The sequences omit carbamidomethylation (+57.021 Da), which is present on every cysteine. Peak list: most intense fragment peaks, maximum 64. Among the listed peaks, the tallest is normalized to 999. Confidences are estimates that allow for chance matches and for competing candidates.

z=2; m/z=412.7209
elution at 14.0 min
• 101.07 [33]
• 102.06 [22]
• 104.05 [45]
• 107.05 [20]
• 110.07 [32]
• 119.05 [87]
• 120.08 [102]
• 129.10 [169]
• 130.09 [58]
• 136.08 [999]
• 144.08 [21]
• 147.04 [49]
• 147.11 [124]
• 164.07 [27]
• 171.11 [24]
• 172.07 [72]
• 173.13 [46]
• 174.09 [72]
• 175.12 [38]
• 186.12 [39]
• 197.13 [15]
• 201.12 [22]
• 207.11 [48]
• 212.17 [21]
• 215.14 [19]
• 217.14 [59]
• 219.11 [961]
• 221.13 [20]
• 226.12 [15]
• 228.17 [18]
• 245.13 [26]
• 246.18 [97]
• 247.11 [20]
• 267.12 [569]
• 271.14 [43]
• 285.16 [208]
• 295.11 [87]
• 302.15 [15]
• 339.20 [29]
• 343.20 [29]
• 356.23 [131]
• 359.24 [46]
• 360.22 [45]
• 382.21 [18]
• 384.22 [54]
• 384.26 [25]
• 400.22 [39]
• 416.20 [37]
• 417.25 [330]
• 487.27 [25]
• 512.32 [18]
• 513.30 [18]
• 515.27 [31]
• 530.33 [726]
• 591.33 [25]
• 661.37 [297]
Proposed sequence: YMIGNVK
Probability correct: 99%
Elemental formula: C37H61N9O10S | Calculated monoisotopic mass: 823.4262 Da | Share of listed intensity explained: 66% | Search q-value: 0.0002 | Taxon: Plasmodium falciparum | Observed mass: 823.427 Da
Matched peaks:
147.11,y1
246.18,y2
360.22,y3
417.25,y4
530.33,y5
661.37,y6
295.11,b2
129.10,y1-H2O
130.09,y1-NH3
228.17,y2-H2O
343.20,y3-NH3
400.22,y4-NH3
513.30,y5-NH3
267.12,a2
144.08,int GN-CO
171.11,int IG
172.07,int GN
217.14,int MI-CO
245.13,int MI
271.14,int GNV
285.16,int IGN
302.15,int MIG
416.20,int MIGN
104.05,imm. M
136.08,imm. Y

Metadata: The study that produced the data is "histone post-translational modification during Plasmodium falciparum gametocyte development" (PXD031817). Material from Plasmodium falciparum 3D7 was analysed. Recorded for this sample: strain: 3D7; material: gametocytes; extract: acid-extracted histones, in-gel digest. Peptides were produced with trypsin as the protease. Instrument: Q Exactive Plus.